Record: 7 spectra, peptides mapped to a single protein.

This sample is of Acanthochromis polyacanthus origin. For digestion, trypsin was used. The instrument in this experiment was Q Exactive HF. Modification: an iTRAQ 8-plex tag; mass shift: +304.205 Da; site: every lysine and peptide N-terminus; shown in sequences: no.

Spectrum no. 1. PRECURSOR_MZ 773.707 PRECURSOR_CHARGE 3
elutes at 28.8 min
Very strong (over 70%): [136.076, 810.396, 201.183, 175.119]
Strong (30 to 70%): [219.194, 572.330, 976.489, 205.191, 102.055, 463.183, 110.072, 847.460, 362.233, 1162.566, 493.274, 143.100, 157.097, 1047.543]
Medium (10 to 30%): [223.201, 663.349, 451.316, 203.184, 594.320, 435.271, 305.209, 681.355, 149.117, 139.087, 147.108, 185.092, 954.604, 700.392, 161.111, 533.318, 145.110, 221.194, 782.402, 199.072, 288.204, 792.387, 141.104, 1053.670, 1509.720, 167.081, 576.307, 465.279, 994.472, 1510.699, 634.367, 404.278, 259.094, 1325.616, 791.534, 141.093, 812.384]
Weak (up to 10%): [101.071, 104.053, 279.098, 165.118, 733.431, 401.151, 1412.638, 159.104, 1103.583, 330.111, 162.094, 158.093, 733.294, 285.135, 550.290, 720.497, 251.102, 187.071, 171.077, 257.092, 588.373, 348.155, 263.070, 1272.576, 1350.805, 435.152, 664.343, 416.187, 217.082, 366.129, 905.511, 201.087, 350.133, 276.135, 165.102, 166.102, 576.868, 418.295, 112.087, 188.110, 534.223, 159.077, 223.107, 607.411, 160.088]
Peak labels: y(1)+ +R = 175.12, y(2)+ +L = 288.20, y(3)+ +F = 435.27, y(4)+ +H = 572.33, y(5)+ +Q = 700.39, y(6)+ +F = 847.46, y(7)+ +E = 976.49, y(8)+ +A = 1047.54, y(9)+ +D = 1162.57, y(10)+ +Y = 1325.62, y(11)+ +S = 1412.64, y(12)+ +P = 1509.72, b(1)+ +G = 362.23, b(2)+ +M = 493.27, b(3)+ +T = 594.32, b(4)+ +S = 681.36, b(5)+ +E = 810.40, b(7)+ +PS = 994.47, b(9)+ +YD = 1272.58, y(1)-NH3+ = 158.09, b(3)-H2O+ = 576.31, b(4)-H2O+ = 663.35, b(5)-H2O+ = 792.39, a(2)+ = 465.28, a(5)+ = 782.40, int(PS-CO) = 157.10, int(DA-CO) = 159.08, int(PS-H2O) = 167.08, int(PS) = 185.09, int(DA) = 187.07, int(SE-H2O) = 199.07, int(AE) = 201.09, int(SE) = 217.08, int(SY-CO) = 223.11, int(SY) = 251.10, int(FQ) = 276.14, int(YD) = 279.10, int(HF) = 285.14, int(PSY) = 348.16, int(YDA) = 350.13, int(SYD) = 366.13, int(PSYD) = 463.18, int(PSYDA) = 534.22, immonium Q = 101.07, immonium E = 102.06, immonium M = 104.05, immonium H = 110.07, immonium R-NH3 = 112.09, immonium Y = 136.08
Candidates, best first: {"GMTSEPSYDAEFQHFLR": "high"}

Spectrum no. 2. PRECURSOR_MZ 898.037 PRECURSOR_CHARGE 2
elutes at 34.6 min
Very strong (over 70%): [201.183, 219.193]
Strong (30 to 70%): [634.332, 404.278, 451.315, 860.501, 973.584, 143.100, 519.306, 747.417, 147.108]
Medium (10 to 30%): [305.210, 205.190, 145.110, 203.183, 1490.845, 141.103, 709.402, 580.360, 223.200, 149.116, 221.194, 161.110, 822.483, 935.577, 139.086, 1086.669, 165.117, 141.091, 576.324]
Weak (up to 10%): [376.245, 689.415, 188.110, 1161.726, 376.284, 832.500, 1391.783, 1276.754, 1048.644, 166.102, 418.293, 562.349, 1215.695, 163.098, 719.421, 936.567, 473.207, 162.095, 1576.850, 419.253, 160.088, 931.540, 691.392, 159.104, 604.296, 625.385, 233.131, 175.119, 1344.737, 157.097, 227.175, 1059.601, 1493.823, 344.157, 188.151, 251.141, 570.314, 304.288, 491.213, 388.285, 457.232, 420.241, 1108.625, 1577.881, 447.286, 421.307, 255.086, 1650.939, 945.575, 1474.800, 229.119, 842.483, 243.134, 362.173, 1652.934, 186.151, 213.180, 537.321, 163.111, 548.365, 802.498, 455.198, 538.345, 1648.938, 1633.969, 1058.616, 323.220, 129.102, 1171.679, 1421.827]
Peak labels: y(1)+ +K = 451.32, y(2)+ +E = 580.36, y(3)+ +E = 709.40, y(4)+ +I = 822.48, y(5)+ +L = 935.58, y(6)+ +L = 1048.64, y(7)+ +L = 1161.73, y(8)+ +D = 1276.75, y(9)+ +D = 1391.78, b(1)+ +V = 404.28, b(2)+ +D = 519.31, b(3)+ +D = 634.33, b(4)+ +L = 747.42, b(5)+ +L = 860.50, b(6)+ +L = 973.58, b(7)+ +I = 1086.67, b(8)+ +E = 1215.70, b(9)+ +E = 1344.74, y(2)-H2O+ = 562.35, y(3)-H2O+ = 691.39, b(5)-H2O+ = 842.48, a(1)+ = 376.28, a(4)+ = 719.42, a(5)+ = 832.50, cleaved tag = 305.21
Candidates, best first: {"VDDLLLIEEK": "high"}

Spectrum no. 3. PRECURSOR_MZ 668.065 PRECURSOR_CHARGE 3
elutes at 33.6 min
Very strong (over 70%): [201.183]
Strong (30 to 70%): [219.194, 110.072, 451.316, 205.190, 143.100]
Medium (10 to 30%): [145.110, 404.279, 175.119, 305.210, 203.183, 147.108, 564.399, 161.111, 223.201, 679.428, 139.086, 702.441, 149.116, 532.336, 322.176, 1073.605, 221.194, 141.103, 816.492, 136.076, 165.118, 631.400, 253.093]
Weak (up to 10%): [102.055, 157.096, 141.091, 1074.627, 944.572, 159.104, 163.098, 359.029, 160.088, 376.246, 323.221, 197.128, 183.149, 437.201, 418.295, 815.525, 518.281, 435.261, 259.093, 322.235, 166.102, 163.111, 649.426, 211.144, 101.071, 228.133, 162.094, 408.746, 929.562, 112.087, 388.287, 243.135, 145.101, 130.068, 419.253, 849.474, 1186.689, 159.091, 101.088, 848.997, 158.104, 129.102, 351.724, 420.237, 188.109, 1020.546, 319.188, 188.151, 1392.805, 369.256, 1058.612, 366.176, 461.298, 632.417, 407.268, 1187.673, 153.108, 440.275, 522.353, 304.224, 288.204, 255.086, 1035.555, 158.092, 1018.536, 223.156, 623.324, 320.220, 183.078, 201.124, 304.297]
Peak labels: y(1)+ +K = 451.32, y(2)+ +L = 564.40, y(3)+ +D = 679.43, y(4)+ +H = 816.49, y(4)++ = 408.75, y(5)+ +L = 929.56, y(6)+ +E = 1058.61, b(1)+ +V = 404.28, b(2)+ +Q = 532.34, b(3)+ +V = 631.40, b(4)+ +A = 702.44, b(5)+ +L = 815.53, b(6)+ +E = 944.57, b(7)+ +E = 1073.61, b(8)+ +L = 1186.69, int(LHD) = 366.18, immonium Q = 101.07, immonium E = 102.06, immonium H = 110.07, cleaved tag = 305.21
Candidates, best first: {"VQVALEELHDLK": "high"}

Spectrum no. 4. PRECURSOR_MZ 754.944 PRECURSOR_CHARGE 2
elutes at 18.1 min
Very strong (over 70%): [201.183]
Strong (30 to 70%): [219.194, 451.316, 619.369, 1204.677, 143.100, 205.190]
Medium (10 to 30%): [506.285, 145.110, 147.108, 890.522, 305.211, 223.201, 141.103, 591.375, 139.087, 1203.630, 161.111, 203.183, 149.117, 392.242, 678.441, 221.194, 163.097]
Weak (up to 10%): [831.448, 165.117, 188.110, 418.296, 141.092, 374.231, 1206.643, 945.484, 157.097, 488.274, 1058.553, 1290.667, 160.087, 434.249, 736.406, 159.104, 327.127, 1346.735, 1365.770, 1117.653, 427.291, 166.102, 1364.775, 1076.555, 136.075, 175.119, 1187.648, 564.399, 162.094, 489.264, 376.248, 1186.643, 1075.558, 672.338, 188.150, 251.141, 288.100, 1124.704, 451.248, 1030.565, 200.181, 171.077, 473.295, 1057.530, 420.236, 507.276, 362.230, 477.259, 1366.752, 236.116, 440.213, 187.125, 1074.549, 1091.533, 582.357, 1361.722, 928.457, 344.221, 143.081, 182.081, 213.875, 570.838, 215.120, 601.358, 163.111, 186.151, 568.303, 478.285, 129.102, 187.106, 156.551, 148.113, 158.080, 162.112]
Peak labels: y(1)+ +K = 451.32, y(2)+ +L = 564.40, y(3)+ +N = 678.44, y(5)+ +PD = 890.52, y(7)+ +NL = 1117.65, b(1)+ +S = 392.24, b(2)+ +N = 506.29, b(3)+ +L = 619.37, b(5)+ +PD = 831.45, b(6)+ +N = 945.48, b(2)-H2O+ = 488.27, b(2)-NH3+ = 489.26, b(3)-H2O+ = 601.36, b(6)-NH3+ = 928.46, a(3)+ = 591.38, int(PDN) = 327.13, int(NLPD) = 440.21, cleaved tag = 305.21
Candidates, best first: {"SNLPDNLK": "high"}

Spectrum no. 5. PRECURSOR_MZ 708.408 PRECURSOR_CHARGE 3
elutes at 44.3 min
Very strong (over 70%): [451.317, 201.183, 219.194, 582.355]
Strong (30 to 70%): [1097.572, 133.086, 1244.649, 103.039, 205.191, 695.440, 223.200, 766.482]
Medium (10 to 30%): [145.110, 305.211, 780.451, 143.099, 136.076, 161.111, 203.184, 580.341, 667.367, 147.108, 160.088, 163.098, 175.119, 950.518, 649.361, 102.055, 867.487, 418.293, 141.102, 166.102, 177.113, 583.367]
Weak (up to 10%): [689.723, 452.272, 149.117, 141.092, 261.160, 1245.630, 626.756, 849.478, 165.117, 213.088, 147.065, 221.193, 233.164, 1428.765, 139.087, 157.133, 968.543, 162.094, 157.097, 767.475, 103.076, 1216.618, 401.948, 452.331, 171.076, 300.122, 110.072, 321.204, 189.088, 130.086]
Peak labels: y(1)+ +K = 451.32, y(2)+ +M = 582.36, y(3)+ +L = 695.44, y(4)+ +A = 766.48, b(1)+ +F = 452.27, b(2)+ +Q = 580.34, b(3)+ +S = 667.37, b(4)+ +I = 780.45, b(5)+ +S = 867.49, b(6)+ +T = 968.54, b(7)+ +E = 1097.57, b(8)+ +F = 1244.65, b(10)+ +LA = 1428.77, b(3)-H2O+ = 649.36, b(5)-H2O+ = 849.48, b(6)-H2O+ = 950.52, immonium E = 102.06, cleaved tag = 305.21
Candidates, best first: {"FQSISTEFLALMK": "high"}

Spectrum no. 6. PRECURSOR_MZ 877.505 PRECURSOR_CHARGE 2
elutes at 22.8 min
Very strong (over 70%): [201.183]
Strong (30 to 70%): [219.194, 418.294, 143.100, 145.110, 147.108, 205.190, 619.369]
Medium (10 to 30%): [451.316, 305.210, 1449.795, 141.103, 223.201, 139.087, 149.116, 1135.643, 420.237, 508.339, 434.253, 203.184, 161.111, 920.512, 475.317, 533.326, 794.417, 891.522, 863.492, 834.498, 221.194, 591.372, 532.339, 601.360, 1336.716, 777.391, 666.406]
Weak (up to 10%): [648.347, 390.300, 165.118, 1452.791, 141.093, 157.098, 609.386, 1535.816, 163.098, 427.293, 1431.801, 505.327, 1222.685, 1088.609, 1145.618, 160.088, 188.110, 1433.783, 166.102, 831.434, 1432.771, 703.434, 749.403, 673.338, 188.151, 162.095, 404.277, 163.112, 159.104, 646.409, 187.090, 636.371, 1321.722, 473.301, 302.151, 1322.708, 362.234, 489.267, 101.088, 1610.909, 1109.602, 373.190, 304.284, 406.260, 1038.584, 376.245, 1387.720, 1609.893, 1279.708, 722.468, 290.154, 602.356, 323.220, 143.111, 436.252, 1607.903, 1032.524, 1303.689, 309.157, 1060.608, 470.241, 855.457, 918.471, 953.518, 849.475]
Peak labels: y(1)+ +K = 451.32, y(2)+ +G = 508.34, y(3)+ +T = 609.39, y(4)+ +G = 666.41, y(6)+ +PA = 834.50, y(7)+ +G = 891.52, y(8)+ +F = 1038.58, y(9)+ +P = 1135.64, y(10)+ +S = 1222.69, y(11)+ +G = 1279.71, y(12)+ +G = 1336.72, b(1)+ +L = 418.29, b(2)+ +G = 475.32, b(3)+ +G = 532.34, b(4)+ +S = 619.37, b(6)+ +PF = 863.49, b(7)+ +G = 920.51, b(9)+ +PA = 1088.61, b(10)+ +G = 1145.62, b(12)+ +TG = 1303.69, y(3)-H2O+ = 591.37, b(4)-H2O+ = 601.36, a(1)+ = 390.30, a(9)+ = 1060.61, int(PFG) = 302.15, int(PFGPA) = 470.24, cleaved tag = 305.21
Candidates, best first: {"LGGSPFGPAGTGK": "high"}

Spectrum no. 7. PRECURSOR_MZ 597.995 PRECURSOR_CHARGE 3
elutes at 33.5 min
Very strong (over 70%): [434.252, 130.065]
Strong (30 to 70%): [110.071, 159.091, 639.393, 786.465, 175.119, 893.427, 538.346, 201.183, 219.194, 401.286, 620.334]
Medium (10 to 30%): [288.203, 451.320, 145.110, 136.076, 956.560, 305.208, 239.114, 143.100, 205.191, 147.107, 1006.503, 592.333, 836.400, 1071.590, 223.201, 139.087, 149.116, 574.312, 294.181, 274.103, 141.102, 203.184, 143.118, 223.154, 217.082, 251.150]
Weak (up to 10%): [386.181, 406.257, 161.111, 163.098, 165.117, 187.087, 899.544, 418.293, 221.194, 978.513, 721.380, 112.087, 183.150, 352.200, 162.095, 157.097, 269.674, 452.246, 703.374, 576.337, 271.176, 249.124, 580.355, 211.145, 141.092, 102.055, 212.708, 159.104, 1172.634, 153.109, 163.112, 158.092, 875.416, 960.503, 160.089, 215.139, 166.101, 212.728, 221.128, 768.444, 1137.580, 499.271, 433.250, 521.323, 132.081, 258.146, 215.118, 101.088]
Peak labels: y(1)+ +R = 175.12, y(2)+ +L = 288.20, y(3)+ +I = 401.29, y(4)+ +H = 538.35, y(4)++ = 269.67, y(5)+ +T = 639.39, y(6)+ +F = 786.47, y(7)+ +L = 899.54, y(8)+ +G = 956.56, y(9)+ +D = 1071.59, y(10)+ +T = 1172.63, b(1)+ +E = 434.25, b(2)+ +W = 620.33, b(3)+ +T = 721.38, b(4)+ +D = 836.40, b(5)+ +G = 893.43, b(6)+ +L = 1006.50, y(1)-NH3+ = 158.09, y(2)-NH3+ = 271.18, y(4)-NH3+ = 521.32, y(6)-H2O+ = 768.44, b(3)-H2O+ = 703.37, b(5)-H2O+ = 875.42, a(1)+ = 406.26, a(2)+ = 592.33, a(6)+ = 978.51, int(TD) = 217.08, int(FT-CO) = 221.13, int(HI-CO) = 223.15, int(TH) = 239.11, int(FT) = 249.12, int(HI) = 251.15, int(TDG) = 274.10, int(THI) = 352.20, int(FTH) = 386.18, immonium E = 102.06, immonium H = 110.07, immonium R-NH3 = 112.09, immonium W = 159.09
Candidates, best first: {"EWTDGLFTHILR": "high"}

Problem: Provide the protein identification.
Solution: Cytoplasmic dynein 1 heavy chain 1 (A0A3Q1GM75).